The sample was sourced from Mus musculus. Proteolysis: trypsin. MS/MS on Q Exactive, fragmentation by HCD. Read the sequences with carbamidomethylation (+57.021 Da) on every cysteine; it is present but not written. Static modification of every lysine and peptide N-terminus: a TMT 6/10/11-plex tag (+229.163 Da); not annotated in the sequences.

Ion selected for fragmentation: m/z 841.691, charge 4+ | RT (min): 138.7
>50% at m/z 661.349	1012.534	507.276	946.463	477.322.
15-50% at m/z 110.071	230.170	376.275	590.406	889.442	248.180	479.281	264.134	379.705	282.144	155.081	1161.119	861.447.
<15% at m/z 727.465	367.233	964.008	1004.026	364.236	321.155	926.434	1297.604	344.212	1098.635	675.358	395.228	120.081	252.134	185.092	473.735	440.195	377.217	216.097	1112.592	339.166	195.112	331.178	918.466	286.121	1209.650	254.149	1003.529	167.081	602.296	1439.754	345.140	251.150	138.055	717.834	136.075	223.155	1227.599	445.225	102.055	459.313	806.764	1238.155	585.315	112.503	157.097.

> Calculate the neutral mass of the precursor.
The calculation (m/z − 1.00728) × 4 returns 3362.735 Da.

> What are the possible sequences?
1. GGYPGPMGPPSIPPSFRPEDELEHLTK (confidence 99%)

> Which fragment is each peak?
immonium E at 102.055; immonium H at 110.071; immonium F at 120.081; immonium Y at 136.075; int. PG at 155.081; int. PS-CO at 157.097; int. PS-H2O at 167.081; int. PS at 185.092; int. PP at 195.112; int. HL-CO at 223.155; whole tag at 230.170; int. HL at 251.150; int. PGP at 252.134; int. PPS-H2O at 264.134; int. PPS at 282.144; int. GPM at 286.121; int. GPPS at 339.166; b2 at 344.212; y4++ at 364.236; y1 at 376.275; int. PPSI at 395.228; int. PGPMG at 440.195; y2-H2O at 459.313; y2 at 477.322; a3 at 479.281; b3 at 507.276; int. PPSFR at 585.315; y3 at 590.406; b5 at 661.349; y15+++ at 675.358; y4 at 727.465; y19+++ at 806.764; a7 at 861.447; b7 at 889.442; a8 at 918.466; b8 at 946.463; y14++ at 964.008; y15-H2O++ at 1003.529; y15-NH3++ at 1004.026; y15++ at 1012.534; y7 at 1098.635; y17++ at 1112.592; y18++ at 1161.119; y19++ at 1209.650; b11 at 1227.599; y20++ at 1238.155; y10 at 1439.754

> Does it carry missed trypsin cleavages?
No.